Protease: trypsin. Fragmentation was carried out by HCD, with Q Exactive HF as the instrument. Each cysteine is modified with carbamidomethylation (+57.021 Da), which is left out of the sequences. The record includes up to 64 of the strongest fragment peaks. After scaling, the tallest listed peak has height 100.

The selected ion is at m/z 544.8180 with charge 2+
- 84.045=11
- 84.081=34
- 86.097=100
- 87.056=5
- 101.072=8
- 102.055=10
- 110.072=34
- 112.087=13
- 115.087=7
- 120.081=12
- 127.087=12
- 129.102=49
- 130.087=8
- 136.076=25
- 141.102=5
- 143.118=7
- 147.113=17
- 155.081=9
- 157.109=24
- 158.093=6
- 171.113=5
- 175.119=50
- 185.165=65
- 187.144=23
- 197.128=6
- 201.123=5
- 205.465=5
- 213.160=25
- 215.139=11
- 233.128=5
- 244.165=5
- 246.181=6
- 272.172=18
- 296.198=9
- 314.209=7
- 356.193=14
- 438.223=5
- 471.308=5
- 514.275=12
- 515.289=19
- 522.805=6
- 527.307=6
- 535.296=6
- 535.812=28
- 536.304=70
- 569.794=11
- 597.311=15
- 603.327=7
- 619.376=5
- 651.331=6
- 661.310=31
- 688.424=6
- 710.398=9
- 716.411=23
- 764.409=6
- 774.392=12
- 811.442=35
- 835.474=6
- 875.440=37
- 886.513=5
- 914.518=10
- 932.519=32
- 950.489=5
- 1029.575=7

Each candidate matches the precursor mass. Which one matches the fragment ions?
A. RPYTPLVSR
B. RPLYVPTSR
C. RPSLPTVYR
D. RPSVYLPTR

Selected: D, RPSVYLPTR. b and y ions with a match: 4 for A, 4 for B, 4 for C and 6 for D.

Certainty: almost certain
Assigned peaks: y1 (175.12), y7 (835.47), y8 (932.52), b5 (603.33), b6 (716.41), b8 (914.52), y1-H2O (157.11), y1-NH3 (158.09), y3-NH3 (356.19), a8 (886.51), parent-H2O++ (535.81), parent-NH3++ (536.30), L/I immonium (86.10), R-NH3 immonium (112.09), Y immonium (136.08)